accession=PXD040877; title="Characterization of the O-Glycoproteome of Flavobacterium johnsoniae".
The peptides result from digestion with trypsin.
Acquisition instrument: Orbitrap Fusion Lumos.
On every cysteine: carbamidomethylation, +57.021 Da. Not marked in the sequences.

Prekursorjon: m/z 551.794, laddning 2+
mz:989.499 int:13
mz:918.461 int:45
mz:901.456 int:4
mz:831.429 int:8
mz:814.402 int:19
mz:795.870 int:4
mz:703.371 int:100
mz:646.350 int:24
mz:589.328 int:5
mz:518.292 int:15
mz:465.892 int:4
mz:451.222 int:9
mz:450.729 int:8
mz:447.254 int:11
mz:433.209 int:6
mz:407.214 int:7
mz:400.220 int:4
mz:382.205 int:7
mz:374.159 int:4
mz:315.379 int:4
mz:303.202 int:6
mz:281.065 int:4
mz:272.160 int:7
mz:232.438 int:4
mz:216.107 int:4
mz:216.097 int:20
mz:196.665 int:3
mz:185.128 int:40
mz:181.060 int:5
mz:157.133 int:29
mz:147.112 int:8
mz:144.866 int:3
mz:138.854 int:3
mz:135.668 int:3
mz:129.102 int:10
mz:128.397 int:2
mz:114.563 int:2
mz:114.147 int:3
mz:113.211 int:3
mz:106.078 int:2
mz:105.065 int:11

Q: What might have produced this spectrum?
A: LASQGGAAGSGVK
ID confidence: almost certain, 99%

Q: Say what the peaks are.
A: y(1)-H2O (129.102) | y(1) (147.112) | a(2) (157.133) | b(2) (185.128) | internal SQ (216.097) | b(3) (272.160) | y(3) (303.202) | b(4)-H2O (382.205) | b(4) (400.220) | y(10)-H2O++ (407.214) | y(5) (447.254) | y(11)-H2O++ (450.729) | y(11)-NH3++ (451.222) | y(6) (518.292) | y(7) (589.328) | y(8) (646.350) | y(9) (703.371) | y(10)-NH3 (814.402) | y(10) (831.429) | y(11) (918.461) | y(12) (989.499)

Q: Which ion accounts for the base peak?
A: For m/z 703.371, the assignment is y(9): the last 9 residues (GGAAGSGVK), charge 1+.

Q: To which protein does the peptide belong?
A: RagB/SusD domain protein (Fjoh_4094, A5FCG9), residues 330 to 342.

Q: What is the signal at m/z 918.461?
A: The ion y(11) accounts for m/z 918.461: the last 11 residues (SQGGAAGSGVK), charge 1+.